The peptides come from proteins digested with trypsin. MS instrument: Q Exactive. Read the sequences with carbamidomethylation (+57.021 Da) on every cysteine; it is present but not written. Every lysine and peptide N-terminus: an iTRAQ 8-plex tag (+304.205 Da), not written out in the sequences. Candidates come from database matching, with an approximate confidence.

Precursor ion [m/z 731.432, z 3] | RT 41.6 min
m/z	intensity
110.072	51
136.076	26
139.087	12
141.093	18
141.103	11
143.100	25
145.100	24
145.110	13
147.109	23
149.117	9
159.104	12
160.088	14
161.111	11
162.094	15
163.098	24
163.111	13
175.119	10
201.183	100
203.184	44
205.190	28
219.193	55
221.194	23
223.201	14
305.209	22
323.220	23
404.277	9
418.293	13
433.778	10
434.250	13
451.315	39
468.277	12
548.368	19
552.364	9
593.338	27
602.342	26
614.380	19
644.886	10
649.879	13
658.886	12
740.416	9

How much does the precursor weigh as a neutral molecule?
The neutral mass is 2191.274 Da, from (m/z − 1.00728) × 3.

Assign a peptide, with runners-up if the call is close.
KESYSIYVYK, 0.99

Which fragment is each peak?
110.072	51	?
136.076	26	imm. Y
139.087	12	?
141.093	18	?
141.103	11	?
143.100	25	?
145.100	24	?
145.110	13	?
147.109	23	?
149.117	9	?
159.104	12	?
160.088	14	?
161.111	11	?
162.094	15	?
163.098	24	?
163.111	13	?
175.119	10	?
201.183	100	?
203.184	44	?
205.190	28	?
219.193	55	?
221.194	23	?
223.201	14	?
305.209	22	whole tag
323.220	23	?
404.277	9	?
418.293	13	?
433.778	10	b2++
434.250	13	?
451.315	39	y1+
468.277	12	?
548.368	19	?
552.364	9	?
593.338	27	b5-H2O++
602.342	26	b5++
614.380	19	y2+
644.886	10	?
649.879	13	b6-H2O++
658.886	12	b6++
740.416	9	b7++

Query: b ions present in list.
b2, b5, b6 and b7.

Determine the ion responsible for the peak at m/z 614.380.
What appears at m/z 614.380 is y2+, namely the last 2 residues (YK), charge 1+.

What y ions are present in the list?
y1 and y2.

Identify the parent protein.
Histone H2B type 3-B (H2BC26, Q8N257), residues 35 to 44; number of other genes with the same peptide: 6.